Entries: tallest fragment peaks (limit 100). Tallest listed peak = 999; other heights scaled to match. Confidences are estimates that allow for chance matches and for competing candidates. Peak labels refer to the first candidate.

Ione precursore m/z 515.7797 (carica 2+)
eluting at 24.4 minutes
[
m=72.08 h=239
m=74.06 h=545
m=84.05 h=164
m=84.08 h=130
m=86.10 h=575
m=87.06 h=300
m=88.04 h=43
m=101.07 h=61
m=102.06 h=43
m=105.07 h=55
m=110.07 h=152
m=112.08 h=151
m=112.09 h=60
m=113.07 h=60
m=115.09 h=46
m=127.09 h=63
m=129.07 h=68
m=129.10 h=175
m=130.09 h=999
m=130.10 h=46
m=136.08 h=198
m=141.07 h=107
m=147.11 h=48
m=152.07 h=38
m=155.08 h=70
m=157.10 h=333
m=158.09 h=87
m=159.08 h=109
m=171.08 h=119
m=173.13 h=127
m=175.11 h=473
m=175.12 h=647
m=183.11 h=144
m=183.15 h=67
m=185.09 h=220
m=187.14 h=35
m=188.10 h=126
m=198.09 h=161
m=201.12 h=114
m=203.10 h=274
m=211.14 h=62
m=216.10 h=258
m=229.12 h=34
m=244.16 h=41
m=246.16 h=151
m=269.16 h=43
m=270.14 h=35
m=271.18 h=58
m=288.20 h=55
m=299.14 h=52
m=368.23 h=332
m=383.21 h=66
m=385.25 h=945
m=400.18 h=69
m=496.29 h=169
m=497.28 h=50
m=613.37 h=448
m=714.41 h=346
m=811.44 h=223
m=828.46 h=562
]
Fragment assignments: y1 at 175.12 | y2 at 288.20 | y3 at 385.25 | y5 at 613.37 | y6 at 714.41 | y7 at 828.46 | b2 at 203.10 | y1-NH3 at 158.09 | y2-NH3 at 271.18 | y3-NH3 at 368.23 | y4-H2O at 496.29 | y4-NH3 at 497.28 | y7-NH3 at 811.44 | b2-H2O at 185.09 | b3-H2O at 299.14 | b4-H2O at 400.18 | a1 at 74.06 | a2 at 175.11 | internal TV-CO at 173.13 | internal TV-H2O at 183.11 | internal PL-CO at 183.15 | internal TN-CO at 188.10 | internal TN-H2O at 198.09 | internal TV at 201.12 | internal PL at 211.14 | internal TN at 216.10 | internal VE at 229.12 | imm V at 72.08 | imm E-H2O at 84.05 | imm L/I at 86.10 | imm N at 87.06 | imm E at 102.06 | imm R-NH3 at 112.09
Peptide: TTNTVEPLR
Probability correct: 99%
Formula: C43H75N13O16 | Calculated mass: 1029.5455 Da | Explained intensity: 70% | From protein: Lymphocyte antigen 6D (LY6D, Q14210) | Residues: 47-55 | Organism: Homo sapiens | Residues whose order the peaks leave open: V5-E6

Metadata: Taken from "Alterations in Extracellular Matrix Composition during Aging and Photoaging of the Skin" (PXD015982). The analysed material came from Homo sapiens. The sample: material: skin, inner arm (sun-protected). Protease for the digest: trypsin. Measured on LTQ Orbitrap Velos.